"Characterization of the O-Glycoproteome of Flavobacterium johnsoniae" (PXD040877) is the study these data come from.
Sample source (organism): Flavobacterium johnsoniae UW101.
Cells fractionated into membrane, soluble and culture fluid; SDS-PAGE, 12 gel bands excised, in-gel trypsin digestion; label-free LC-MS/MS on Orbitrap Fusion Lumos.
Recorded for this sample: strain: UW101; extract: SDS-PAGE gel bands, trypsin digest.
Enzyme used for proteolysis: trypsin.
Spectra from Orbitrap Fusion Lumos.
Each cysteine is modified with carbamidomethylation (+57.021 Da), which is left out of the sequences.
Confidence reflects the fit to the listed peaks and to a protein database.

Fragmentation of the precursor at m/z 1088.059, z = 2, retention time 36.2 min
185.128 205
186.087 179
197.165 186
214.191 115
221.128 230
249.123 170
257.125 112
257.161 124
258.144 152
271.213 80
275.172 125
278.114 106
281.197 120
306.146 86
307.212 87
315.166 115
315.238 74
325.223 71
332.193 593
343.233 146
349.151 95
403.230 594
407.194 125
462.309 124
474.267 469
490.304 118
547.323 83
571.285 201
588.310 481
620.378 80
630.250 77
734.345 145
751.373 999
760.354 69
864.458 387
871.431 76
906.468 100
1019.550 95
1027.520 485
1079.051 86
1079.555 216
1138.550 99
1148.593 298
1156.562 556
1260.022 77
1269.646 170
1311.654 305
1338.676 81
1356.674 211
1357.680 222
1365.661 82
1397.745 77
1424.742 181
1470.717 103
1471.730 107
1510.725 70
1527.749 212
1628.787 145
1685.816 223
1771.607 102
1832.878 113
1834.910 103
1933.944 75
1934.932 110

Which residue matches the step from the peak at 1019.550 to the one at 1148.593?
A difference of 129.043 is observed; it matches glutamate (E), residue mass 129.043.

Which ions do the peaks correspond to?
y(2): 275.172
y(3): 332.193
y(4): 403.230
y(5): 474.267
y(6): 588.310
y(7): 751.373
y(8): 864.458
y(9): 1027.520
y(10): 1156.562
y(11): 1269.646
y(12): 1356.674
y(13): 1470.717
y(14): 1527.749
y(15): 1628.787
y(16): 1685.816
y(17): 1832.878
y(18): 1933.944
b(3): 343.233
b(4): 490.304
b(5): 547.323
b(9): 906.468
b(10): 1019.550
b(11): 1148.593
b(12): 1311.654
b(13): 1424.742
y(2)-H2O: 257.161
y(2)-NH3: 258.144
y(3)-NH3: 315.166
y(6)-NH3: 571.285
y(7)-NH3: 734.345
y(10)-H2O: 1138.550
y(12)-H2O: 1338.676
y(14)-NH3: 1510.725
b(3)-H2O: 325.223
a(2): 214.191
a(3): 315.238
a(4): 462.309
p-H2O++: 1079.051
int(NA): 186.087
int(TF-CO): 221.128
int(TF): 249.123
int(NAA): 257.125
int(YN): 278.114
int(TFG): 306.146
int(YNA): 349.151
int(TFGT): 407.194
p-H2O++ isotope: 1079.555
y(12) isotope: 1357.680
y(13) isotope: 1471.730
y(18) isotope: 1934.932

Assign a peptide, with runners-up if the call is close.
KITFGTGNSIEYIYNAAGQK (prob. 0.99)

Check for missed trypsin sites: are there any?
1, C-terminal to K1.

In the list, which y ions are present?
y2, y3, y4, y5, y6, y7, y8, y9, y10, y11, y12, y13, y14, y15, y16, y17 and y18.